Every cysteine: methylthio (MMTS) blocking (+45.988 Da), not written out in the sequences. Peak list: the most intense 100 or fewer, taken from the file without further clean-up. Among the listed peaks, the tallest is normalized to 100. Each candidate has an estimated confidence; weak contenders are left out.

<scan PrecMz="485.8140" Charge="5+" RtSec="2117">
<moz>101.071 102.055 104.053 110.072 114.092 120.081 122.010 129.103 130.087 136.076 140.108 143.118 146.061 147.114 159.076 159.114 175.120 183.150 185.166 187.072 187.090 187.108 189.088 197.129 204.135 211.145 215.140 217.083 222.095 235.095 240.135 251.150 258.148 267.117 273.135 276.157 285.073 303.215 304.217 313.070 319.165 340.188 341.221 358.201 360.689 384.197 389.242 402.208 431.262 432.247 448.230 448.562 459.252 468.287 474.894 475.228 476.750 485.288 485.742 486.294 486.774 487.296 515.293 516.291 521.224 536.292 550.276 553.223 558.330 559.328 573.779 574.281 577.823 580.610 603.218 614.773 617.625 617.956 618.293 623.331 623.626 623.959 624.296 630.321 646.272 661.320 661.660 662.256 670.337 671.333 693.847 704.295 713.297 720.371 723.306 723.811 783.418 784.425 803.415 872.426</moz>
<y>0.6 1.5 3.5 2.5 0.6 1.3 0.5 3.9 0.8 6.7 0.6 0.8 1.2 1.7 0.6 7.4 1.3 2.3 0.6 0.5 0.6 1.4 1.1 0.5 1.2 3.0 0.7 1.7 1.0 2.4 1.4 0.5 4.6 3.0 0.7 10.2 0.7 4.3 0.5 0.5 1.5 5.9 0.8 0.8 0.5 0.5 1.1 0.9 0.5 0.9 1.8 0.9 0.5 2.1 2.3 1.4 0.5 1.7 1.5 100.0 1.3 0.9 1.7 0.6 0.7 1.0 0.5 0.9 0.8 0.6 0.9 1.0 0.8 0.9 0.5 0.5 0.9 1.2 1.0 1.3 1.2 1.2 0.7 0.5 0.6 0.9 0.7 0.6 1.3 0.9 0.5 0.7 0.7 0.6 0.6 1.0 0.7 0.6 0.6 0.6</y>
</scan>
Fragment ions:
175.120,y1
303.215,y2
515.293,y4
258.148,y4^2+
630.321,y5
384.197,y6^2+
693.847,y11^2+
580.610,y14^3+
623.626,y15^3+
661.320,y16^3+
267.117,a2
101.071,immonium Q
102.055,immonium E
104.053,immonium M
110.072,immonium H
136.076,immonium Y
304.217,y2 isotope
623.959,y15^3+ isotope
624.296,y15^3+ 2nd isotope
661.660,y16^3+ isotope
Assignment: MYCIEDTHLTQNYHDPDKR
Match probability: 99%
Modified residues: only the fixed ones
Elemental formula: C102H153N29O34S3
Protein: Probable 2-methylcitrate dehydratase (PDH1, Q12428)
Protein positions: 414-432
Precursor neutral mass: 2424.034 Da
Order taken from the database: M1-C3, D6-H8, L9-Y13, P16-D17

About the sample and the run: The sample was obtained from Saccharomyces cerevisiae. Sample conditions: material: mitochondria; method: Orbitrap Exploris 480, DDA positive mode. Proteins were cut into peptides with trypsin.